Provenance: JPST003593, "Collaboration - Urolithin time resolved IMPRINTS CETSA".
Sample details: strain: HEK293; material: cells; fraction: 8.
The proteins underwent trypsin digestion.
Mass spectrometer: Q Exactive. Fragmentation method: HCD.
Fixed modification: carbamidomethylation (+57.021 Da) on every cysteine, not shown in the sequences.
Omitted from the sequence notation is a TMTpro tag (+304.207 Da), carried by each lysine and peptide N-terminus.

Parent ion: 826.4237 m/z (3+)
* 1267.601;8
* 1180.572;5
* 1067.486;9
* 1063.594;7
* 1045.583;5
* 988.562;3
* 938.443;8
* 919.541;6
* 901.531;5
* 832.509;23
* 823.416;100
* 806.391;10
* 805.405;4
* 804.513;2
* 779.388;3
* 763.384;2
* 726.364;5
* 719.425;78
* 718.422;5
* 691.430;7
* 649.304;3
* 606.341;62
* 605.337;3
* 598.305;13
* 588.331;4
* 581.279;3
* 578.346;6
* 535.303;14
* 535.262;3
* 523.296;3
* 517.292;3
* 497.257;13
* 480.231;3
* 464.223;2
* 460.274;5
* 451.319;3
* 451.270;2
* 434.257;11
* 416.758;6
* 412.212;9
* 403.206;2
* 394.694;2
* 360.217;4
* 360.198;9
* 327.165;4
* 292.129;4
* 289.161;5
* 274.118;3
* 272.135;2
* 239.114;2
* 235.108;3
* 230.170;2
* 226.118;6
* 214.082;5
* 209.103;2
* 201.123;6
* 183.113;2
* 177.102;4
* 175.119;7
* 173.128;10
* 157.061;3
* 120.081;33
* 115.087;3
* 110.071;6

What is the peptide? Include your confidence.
{"ETALLSSGFSLEDPQTHANR": "99%"}

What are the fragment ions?
823.416 y7; 719.425 b4; 606.341 b3; 120.081 immonium F; 832.509 b5; 535.303 b2; 598.305 y5; 497.257 y4; 434.257 b1; 806.391 y7-NH3; 173.128 LS-CO internal; 1067.486 y9; 412.212 y7++; 360.198 y3; 938.443 y8; 1267.601 y11; 691.430 a4; 175.119 y1; 1063.594 b8; 919.541 b6; 201.123 LS internal; 578.346 a3; 226.118 PQ internal; 110.071 immonium H; 726.364 y6; 1045.583 b8-H2O; 901.531 b6-H2O; 289.161 y2; 1180.572 y10; 327.165 PQT internal; 292.129 SGF internal; 805.405 y7-H2O; 588.331 b3-H2O; 988.562 b7-H2O; 480.231 y4-NH3; 649.304 PQTHAN internal; 235.108 FS internal; 274.118 SGF-H2O internal; 517.292 b2-H2O; 535.262 PQTHA internal; 581.279 y5-NH3; 403.206 y7-H2O++; 272.135 y2-NH3; 209.103 HA internal; 804.513 a5; 239.114 TH internal; 464.223 PQTH internal; 183.113 LS-H2O internal

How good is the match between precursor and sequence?
By calculation the m/z is 826.4246, which means an error of -1.0 ppm.

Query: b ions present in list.
b1, b2, b3, b4, b5, b6 and b8.